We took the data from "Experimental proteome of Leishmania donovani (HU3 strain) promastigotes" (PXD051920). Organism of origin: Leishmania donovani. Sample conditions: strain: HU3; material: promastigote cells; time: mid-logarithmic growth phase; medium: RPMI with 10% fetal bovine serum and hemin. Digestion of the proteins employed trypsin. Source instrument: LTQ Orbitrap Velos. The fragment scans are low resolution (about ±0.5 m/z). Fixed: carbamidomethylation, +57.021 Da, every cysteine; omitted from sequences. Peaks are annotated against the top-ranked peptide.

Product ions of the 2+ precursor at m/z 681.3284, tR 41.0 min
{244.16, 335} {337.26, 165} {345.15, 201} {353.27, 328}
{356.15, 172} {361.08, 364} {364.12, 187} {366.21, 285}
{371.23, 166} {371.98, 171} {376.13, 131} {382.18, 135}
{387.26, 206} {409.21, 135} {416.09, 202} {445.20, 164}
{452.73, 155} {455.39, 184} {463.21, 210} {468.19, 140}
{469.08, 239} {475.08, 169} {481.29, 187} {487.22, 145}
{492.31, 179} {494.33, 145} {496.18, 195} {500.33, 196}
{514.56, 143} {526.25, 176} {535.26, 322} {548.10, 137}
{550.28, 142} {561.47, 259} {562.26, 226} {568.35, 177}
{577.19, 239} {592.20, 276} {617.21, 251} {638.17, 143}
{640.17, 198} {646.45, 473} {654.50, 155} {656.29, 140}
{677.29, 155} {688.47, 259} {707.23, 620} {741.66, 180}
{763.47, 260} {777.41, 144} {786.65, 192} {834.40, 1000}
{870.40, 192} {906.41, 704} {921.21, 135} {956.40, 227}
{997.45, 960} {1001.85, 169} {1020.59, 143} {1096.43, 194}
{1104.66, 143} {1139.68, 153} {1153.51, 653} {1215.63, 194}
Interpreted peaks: a4 337.26 | y3 361.08 | y7++ 382.18 | a5 500.33 | y5 561.47 | y7 763.47 | y8 834.40 | y9 997.45 | y10 1096.43 | y11 1153.51 | b12 1215.63
Match: HAGVYASDAEAE(+14.02)K [medium] / HAGVYASDAE(+14.02)AEK [very low]
Neutral mass: 1360.642 Da